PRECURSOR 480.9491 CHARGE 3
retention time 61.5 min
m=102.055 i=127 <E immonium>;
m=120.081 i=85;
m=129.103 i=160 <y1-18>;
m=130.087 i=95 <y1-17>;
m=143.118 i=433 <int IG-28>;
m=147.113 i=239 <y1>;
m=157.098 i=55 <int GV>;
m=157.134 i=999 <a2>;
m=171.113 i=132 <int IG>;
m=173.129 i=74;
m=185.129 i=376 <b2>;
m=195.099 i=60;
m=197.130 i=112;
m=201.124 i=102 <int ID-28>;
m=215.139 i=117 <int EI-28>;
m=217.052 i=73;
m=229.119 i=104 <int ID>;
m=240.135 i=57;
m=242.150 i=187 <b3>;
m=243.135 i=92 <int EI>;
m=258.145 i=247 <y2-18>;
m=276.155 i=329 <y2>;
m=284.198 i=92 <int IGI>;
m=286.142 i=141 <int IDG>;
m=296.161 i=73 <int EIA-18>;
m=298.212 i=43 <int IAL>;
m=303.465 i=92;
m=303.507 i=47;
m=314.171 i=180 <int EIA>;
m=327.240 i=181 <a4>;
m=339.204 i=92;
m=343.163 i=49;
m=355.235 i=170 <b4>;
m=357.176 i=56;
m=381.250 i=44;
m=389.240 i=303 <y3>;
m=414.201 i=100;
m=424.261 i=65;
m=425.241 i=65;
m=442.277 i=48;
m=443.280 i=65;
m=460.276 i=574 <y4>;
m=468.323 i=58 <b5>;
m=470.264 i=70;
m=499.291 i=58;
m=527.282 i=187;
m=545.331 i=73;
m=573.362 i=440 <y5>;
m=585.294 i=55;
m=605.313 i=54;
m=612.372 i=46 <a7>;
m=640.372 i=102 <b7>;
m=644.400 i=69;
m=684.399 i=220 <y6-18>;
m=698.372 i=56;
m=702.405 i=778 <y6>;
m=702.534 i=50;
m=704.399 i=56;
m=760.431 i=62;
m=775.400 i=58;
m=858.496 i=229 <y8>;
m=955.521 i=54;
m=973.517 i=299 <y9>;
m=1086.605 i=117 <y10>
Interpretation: AIGIIDGVEIALEK (0.99)
Precursor error: +1.3 ppm | Intensity explained: 79% | Cleavages seen: 12 of 13 | Protein: FK506-binding protein 59 (Fkbp59, Q9VL78) | Location: 179-192 | Protein's organism: Drosophila melanogaster | Neutral mass: 1439.825 Da

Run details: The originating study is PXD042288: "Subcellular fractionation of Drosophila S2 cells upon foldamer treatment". The analysed material came from Drosophila melanogaster. The study examines how synthetic foldamers that mimic double-stranded DNA affect the chromatin-bound proteome, with a focus on interference with the origin recognition complex. Drosophila cells were grown with 10 µM foldamer or without foldamer for 48 h, then separated into subcellular fractions for proteomic comparison. Experimental condition: material: cultured cells; medium: Schneider's Drosophila medium; time: 48 h. Enzyme: trypsin. Instrument and fragmentation method: Q Exactive HF, HCD.